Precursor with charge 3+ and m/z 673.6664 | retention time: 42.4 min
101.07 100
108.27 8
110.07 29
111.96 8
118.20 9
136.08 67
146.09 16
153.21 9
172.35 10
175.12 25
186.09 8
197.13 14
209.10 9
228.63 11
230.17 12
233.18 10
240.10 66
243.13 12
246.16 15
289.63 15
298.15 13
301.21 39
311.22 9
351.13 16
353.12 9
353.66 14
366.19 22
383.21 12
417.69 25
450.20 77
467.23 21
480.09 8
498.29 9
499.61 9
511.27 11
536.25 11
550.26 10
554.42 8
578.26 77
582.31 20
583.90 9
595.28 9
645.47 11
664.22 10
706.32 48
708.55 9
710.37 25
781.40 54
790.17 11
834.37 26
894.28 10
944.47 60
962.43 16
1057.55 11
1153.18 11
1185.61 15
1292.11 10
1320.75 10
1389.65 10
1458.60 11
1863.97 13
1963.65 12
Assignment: [TMT6plex]-AC[Methylthio]QQQQLYAQAQHAR - 99%
Modified residues: a TMT 6/10/11-plex tag on the N-terminus and methylthio (MMTS) blocking on C2
Molecular formula: C81[13C]4H136N27[15N]O25S2
Calculated mass: 2017.9777 Da
Error: -0.2 ppm
Share of listed intensity explained: 61%
Cleavages seen: 14 of 14
Protein: Nidogen-2 (NID2, A0A5F9CU78)
Residues: 867-881
Organism: Oryctolagus cuniculus
Stretches of unproven order: none
Fragment matches: 175.12 = y1; 246.16 = y2; 383.21 = y3; 511.27 = y4; 582.31 = y5; 710.37 = y6; 781.40 = y7; 944.47 = y8; 1057.55 = y9; 1185.61 = y10; 301.21 = b1; 450.20 = b2; 578.26 = b3; 706.32 = b4; 834.37 = b5; 962.43 = b6; 366.19 = y3-NH3; 550.26 = a3; 209.10 = int HA; 101.07 = Imm-Q; 110.07 = Imm-H; 136.08 = Imm-Y; 230.17 = whole tag

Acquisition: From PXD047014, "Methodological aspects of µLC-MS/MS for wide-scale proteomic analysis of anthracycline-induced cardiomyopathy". The analysed material came from Oryctolagus cuniculus. Sample details: strain: New Zealand White; material: left ventricular myocardium; tmt channels: daunorubicin-treated and saline control, 3 animals each. Protein cleavage by trypsin. Spectra from Q Exactive, fragmentation method HCD.